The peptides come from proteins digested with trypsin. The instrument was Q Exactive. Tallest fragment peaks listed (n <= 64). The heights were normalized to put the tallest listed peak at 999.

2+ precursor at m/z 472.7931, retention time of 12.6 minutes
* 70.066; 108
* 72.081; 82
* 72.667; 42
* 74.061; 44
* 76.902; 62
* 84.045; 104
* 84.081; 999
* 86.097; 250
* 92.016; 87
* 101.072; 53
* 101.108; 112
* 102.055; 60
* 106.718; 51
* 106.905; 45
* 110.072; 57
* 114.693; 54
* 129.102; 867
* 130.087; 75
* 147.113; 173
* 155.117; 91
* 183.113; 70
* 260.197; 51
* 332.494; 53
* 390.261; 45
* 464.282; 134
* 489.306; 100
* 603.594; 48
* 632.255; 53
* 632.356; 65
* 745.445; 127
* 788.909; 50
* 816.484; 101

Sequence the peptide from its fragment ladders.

In neutral form, the 2+ precursor at m/z 472.7931 has a mass of 943.572 Da.

y-ion ladder, read starting at the C-terminus, from H2O plus a proton (19.018):
y1 147.113: +128.095 = K
y2 260.197: +113.084 = L/I
y4 489.306: +229.109 = maybe Q + T; order not shown
y5 632.356: +143.050 = E(+14.02)
y6 745.445: +113.089 = L/I
y7 816.484: +71.039 = A
Last y -> MH+ (whole peptide): 128.09 = K

Combined: KALE[Methyl][gap 229.109]LK. These steps give only the mass of each gap. L is written for L/I.

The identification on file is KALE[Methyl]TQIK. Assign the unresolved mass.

- TQ: calculated 229.106, observed 229.109
Total: 943.570 Da calculated, 943.572 Da from the precursor.

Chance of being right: 0.90
Peak labels: 74.061 [T immonium], 84.045 [Q-NH3 immonium], 84.081 [K-NH3 immonium], 86.097 [L/I immonium], 101.072 [Q immonium], 101.108 [a(1)], 129.102 [y(1)-H2O], 130.087 [y(1)-NH3], 147.113 [y(1)], 183.113 [b(2)-NH3], 260.197 [y(2)], 464.282 [precursor-NH3^2], 489.306 [y(4)], 632.356 [y(5)], 745.445 [y(6)], 816.484 [y(7)]